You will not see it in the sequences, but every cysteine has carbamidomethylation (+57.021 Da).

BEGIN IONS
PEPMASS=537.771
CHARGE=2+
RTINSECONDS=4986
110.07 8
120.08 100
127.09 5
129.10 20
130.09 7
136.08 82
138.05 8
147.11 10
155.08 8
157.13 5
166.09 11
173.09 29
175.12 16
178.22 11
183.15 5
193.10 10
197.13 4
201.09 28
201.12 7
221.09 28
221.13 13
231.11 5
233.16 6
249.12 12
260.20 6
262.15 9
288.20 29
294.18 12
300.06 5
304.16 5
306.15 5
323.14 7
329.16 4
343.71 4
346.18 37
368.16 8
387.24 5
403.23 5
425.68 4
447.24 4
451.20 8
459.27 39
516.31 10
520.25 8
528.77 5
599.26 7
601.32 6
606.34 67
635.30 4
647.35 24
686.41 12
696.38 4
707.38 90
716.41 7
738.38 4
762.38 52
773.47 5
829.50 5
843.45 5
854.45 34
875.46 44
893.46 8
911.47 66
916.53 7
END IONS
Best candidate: YGFTFLGNR (99%)
Modified residues: none | Chemical formula: C51H71N13O13 | Intensity explained: 58% | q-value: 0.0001 | Protein match: Phospholipid-transporting ATPase IG (ATP11C, Q8NB49) | Residues: 511-519 | Species: Homo sapiens
Assignments: imm(F) (120.08); imm(Y) (136.08); y1 (175.12); a2 (193.10); b2 (221.09); int(FT-CO) (221.13); int(FT-H2O) (231.11); int(FT) (249.12); int(GFT) (306.15); y3-NH3 (329.16); y3 (346.18); b3 (368.16); y8-H2O 2+ (447.24); b4-H2O (451.20); y4 (459.27); precursor-H2O 2+ (528.77); y5 (606.34); y6 (707.38); y7 (854.45); y8-H2O (893.46); y8 (911.47)
Likely co-fragmented peptide: AEIDMLDIR (2+, m/z 538.28): b2 (201.09); y2 (288.20); y3 (403.23); y4 (516.31); y5 (647.35); y6 (762.38); y7 (875.46)

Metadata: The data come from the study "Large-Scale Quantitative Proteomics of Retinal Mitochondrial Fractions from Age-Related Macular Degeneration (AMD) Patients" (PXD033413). Sample origin: Homo sapiens. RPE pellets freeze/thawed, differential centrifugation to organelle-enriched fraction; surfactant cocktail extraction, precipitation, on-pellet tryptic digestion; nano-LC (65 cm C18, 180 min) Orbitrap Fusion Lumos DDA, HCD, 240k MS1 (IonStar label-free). Sample conditions: material: retinal pigment epithelium, organelle-enriched fraction; clinical group: no AMD (Minnesota Grading System stage 1). The proteins had been digested by trypsin. The peptides were measured on Orbitrap Fusion Lumos.